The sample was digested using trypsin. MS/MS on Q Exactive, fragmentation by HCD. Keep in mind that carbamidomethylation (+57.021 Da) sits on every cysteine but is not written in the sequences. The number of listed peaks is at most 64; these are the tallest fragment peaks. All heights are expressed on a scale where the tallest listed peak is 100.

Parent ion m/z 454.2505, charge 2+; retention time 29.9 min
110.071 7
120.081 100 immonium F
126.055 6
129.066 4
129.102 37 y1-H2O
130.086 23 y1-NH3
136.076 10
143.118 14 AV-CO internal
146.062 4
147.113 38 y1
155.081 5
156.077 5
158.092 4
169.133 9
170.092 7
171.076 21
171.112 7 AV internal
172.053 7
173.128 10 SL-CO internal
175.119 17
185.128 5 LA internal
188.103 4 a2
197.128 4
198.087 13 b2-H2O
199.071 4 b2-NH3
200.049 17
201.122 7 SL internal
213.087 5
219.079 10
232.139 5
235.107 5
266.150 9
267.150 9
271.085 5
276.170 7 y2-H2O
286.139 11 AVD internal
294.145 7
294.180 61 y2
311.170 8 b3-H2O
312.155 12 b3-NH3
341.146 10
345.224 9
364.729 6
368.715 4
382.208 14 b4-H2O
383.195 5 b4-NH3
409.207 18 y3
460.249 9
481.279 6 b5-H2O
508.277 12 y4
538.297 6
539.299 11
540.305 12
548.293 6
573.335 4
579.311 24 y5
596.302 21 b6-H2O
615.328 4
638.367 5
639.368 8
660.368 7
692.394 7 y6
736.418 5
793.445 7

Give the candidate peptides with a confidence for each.
QSLAVDFK
Confidence: high

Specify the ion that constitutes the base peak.
The peak at m/z 120.081 comes from immonium F, that is, the immonium ion of phenylalanine.

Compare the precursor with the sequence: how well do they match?
Theoretical m/z 454.2478; mass error +5.9 ppm.

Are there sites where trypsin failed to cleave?
Missed cleavages: none.